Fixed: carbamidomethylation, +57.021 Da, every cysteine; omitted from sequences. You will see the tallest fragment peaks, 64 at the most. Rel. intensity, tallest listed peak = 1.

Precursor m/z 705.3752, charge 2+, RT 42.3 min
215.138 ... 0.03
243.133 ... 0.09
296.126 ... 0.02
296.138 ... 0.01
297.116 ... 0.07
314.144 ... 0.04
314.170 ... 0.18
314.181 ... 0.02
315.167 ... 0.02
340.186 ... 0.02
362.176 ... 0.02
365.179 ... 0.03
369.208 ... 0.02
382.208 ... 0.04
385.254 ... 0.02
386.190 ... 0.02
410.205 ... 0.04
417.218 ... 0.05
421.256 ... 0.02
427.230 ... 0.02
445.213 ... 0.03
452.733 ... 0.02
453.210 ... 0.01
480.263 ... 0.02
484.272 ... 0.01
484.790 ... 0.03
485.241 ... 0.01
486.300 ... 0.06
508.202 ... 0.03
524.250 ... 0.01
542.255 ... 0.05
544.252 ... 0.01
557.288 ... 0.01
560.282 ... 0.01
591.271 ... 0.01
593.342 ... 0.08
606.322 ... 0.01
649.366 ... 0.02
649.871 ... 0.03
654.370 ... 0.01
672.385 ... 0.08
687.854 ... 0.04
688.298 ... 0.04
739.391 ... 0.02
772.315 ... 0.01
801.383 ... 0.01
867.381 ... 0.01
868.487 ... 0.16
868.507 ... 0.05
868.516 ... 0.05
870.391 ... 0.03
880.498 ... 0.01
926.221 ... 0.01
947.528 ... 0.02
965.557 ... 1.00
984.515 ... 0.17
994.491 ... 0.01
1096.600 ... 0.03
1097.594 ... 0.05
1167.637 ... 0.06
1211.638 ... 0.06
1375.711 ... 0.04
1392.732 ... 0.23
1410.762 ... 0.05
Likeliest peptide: LEAMPPVWTLPR
P(correct): 90%
Close rivals: -
PTMs: none | Cleavages seen: 7 of 11 | Protein match: Ferritin superfamily protein (CCNA_00592, A0A0H3C532) | Organism: Caulobacter vibrioides | Neutral mass: 1408.736 Da | Residues the ladder does not order: L1-E2, P6-V7, L10-R12
Peak annotations: y3 (385.254), y4 (486.300), y5 (672.385), y7 (868.507), y8 (965.557), y9 (1096.600), y10 (1167.637), b2 (243.133), b3 (314.170), b4 (445.213), b5 (542.255), y5-H2O (654.370), b5-H2O (524.250), a2 (215.138), a4 (417.218), PPVW internal (480.263)
Likely co-fragmented peptide: QANIDYLTAFVR, 2+, precursor 705.87. Ions: b3 (314.144), y3 (421.256), b4 (427.230), y5 (593.342), y8 (984.515), y9 (1097.594), y10 (1211.638)

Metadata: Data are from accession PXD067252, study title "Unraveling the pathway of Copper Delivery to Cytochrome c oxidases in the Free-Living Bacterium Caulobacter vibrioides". Species sampled: Caulobacter vibrioides NA1000. Conditions of this sample: strain: NA1000; material: whole cells. Proteins were proteolysed with trypsin. The mass spectrometer was timsTOF Pro.